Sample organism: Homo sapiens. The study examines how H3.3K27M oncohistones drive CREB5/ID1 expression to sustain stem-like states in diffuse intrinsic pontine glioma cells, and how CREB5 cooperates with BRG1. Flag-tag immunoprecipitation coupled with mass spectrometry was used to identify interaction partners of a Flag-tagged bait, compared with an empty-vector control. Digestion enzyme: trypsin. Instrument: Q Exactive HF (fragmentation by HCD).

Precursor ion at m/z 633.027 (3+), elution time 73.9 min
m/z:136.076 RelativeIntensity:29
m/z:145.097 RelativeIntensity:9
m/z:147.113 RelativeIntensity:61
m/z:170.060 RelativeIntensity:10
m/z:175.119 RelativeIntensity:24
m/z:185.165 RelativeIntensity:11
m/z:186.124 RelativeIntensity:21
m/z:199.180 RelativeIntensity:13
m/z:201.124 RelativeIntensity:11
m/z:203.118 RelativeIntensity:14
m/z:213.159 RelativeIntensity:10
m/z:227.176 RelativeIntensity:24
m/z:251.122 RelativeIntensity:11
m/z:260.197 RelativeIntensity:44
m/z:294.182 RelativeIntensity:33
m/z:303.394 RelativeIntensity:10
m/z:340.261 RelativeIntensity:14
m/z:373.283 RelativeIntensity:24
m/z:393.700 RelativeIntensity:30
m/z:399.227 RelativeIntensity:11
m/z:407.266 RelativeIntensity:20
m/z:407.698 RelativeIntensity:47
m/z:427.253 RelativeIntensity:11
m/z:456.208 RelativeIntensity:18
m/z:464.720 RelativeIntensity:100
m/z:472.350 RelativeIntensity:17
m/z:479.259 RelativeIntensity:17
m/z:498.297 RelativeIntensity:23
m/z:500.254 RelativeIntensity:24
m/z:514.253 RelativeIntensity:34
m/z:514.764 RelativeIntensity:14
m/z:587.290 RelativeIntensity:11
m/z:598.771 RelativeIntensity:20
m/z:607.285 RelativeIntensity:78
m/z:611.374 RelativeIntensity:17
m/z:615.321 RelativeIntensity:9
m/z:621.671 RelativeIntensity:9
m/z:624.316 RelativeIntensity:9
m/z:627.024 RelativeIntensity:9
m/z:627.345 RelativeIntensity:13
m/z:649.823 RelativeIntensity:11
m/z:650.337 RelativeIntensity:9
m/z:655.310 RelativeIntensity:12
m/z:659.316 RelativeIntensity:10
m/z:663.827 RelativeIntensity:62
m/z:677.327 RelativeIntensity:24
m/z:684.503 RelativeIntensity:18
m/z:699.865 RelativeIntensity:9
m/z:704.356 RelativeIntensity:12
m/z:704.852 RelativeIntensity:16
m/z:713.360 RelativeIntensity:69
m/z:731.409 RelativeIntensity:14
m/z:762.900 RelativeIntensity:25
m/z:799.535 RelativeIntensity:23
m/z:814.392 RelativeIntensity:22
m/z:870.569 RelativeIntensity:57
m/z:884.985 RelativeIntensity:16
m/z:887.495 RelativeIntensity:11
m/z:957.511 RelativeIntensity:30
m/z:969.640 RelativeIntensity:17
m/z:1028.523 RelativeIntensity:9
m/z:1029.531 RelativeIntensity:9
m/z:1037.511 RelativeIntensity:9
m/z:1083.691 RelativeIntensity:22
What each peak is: 147.113 = y1; 185.165 = LV-CO internal; 186.124 = b2; 199.180 = IL-CO internal; 213.159 = LV internal; 227.176 = IL internal; 260.197 = y2; 373.283 = y3; 399.227 = VADL internal; 407.698 = b8²⁺; 427.253 = DLVV internal; 456.208 = b9-NH3²⁺; 464.720 = b9²⁺; 472.350 = y4; 514.253 = b10²⁺; 598.771 = b12-NH3²⁺; 607.285 = b12²⁺; 627.024 = precursor-H2O³⁺; 627.345 = precursor-NH3³⁺; 655.310 = b13-NH3²⁺; 659.316 = b7-H2O; 663.827 = b13²⁺; 677.327 = b7; 684.503 = y6; 704.356 = b14-H2O²⁺; 704.852 = b14-NH3²⁺; 713.360 = b14²⁺; 762.900 = b15²⁺; 799.535 = y7; 814.392 = b8; 870.569 = y8; 884.985 = y17²⁺; 969.640 = y9; 1083.691 = y10
First choice: KGTMTTGHNVADLVVILK
Probability: 99%
Modified residues: none | Theoretical neutral mass: 1896.0503 Da | Intensity explained: 68% | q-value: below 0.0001 | From protein: Interleukin enhancer-binding factor 2 (ILF2, Q12905) | Precursor neutral mass: 1896.059 Da